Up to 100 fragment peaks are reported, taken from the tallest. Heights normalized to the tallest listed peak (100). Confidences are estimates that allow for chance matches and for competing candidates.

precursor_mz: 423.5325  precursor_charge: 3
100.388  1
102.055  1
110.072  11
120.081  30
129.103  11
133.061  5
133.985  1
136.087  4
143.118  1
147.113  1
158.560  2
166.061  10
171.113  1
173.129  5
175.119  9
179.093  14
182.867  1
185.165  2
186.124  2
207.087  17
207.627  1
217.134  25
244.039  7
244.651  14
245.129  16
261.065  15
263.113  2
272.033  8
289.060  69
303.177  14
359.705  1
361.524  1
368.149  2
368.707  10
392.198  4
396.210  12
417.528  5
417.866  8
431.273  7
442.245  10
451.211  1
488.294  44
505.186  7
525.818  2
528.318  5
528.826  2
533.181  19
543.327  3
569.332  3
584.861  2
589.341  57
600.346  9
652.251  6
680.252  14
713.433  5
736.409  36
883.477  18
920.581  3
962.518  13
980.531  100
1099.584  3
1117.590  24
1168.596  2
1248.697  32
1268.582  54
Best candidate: C(triox)HPFFTGKQR
Confidence: 0.90
Modified residues: trioxidation on C1 | Molecular formula: C55H81N17O16S | Mass error: -0.9 ppm | Bonds covered: 9 of 9 | Residues whose order the peaks leave open: none
Annotated peaks: 175.119 y1, 303.177 y2, 431.273 y3, 488.294 y4, 244.651 y4(2+), 589.341 y5, 736.409 y6, 368.707 y6(2+), 883.477 y7, 442.245 y7(2+), 980.531 y8, 1117.590 y9, 289.060 b2, 533.181 b4, 680.252 b5, 207.627 y3-NH3(2+), 359.705 y6-H2O(2+), 962.518 y8-H2O, 1099.584 y9-H2O, 261.065 a2, 505.186 a4, 652.251 a5, 417.528 parent-H2O(3+), 1268.582 parent, 186.124 int. GK, 217.134 int. PF-CO, 245.129 int. PF, 392.198 int. PFF, 110.072 H immonium, 120.081 F immonium

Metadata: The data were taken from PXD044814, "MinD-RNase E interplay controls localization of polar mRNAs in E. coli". Species sampled: Escherichia coli. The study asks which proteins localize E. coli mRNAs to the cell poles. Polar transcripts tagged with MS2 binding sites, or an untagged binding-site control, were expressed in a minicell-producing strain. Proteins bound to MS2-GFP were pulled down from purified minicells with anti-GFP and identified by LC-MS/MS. The proteins were cleaved with trypsin. Analysis was carried out on Q Exactive Plus. Processing: isotope clusters collapsed and converted to charge 1; other peaks left as measured.